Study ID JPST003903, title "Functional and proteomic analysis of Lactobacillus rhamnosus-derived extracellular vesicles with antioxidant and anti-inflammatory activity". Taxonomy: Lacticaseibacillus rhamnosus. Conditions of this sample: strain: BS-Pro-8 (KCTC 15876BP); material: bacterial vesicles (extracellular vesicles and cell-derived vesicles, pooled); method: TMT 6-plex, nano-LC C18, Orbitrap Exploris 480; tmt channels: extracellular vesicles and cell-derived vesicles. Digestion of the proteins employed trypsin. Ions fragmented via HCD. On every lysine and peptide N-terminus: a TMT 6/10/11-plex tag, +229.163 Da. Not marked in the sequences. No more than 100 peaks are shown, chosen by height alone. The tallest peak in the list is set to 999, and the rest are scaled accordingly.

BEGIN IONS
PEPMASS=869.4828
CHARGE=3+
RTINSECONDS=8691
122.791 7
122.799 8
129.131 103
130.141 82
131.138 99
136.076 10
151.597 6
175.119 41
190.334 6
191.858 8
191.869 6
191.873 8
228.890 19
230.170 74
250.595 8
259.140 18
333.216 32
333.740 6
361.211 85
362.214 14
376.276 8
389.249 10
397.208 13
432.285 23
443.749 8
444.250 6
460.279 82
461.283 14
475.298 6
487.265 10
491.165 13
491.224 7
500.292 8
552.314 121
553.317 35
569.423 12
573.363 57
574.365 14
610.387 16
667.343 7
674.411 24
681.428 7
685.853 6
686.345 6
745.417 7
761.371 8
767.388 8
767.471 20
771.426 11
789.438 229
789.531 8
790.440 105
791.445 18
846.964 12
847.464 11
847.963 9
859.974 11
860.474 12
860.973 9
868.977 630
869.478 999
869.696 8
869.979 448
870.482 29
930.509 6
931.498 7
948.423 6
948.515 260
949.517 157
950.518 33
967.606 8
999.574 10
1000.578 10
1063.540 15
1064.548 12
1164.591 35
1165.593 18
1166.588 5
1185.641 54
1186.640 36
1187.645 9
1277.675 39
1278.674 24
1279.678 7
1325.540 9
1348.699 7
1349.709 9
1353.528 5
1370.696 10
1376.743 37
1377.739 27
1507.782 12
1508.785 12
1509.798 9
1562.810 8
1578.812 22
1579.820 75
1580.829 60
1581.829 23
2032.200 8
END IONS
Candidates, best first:
  LLLPVDSVVAPEFSNDAPHK (90%)
Modifications: only the fixed ones
Calculated mass: 2605.4521 Da
Matched intensity: 9%
Protein match: Phosphoglycerate kinase (pgk, A0A0E3D3P6)
Residues: 263-282
Species: Lacticaseibacillus rhamnosus
Stretches of unproven order: L1-L3, P4-S7, V8-A10, P11-D16, P18-H19
Peak labels: 129.13: reporter, 130.14: reporter, 131.14: reporter, 230.17: whole tag, 376.28: y1, 569.42: b3, 610.39: y3, 681.43: y4, 685.85: y10^2+, 967.61: b7, 1370.70: y10
Another precursor seems to contribute: MVLTDPIADYLTR (2+, m/z 868.98): 175.12: y1, 389.25: y3, 460.28: b2, 552.31: y4, 573.36: b3, 667.34: y5, 674.41: b4, 789.44: b5, 948.52: y8, 999.57: b7, 1063.54: y9, 1164.59: y10, 1185.64: b9, 1277.68: y11, 1348.70: b10, 1376.74: y12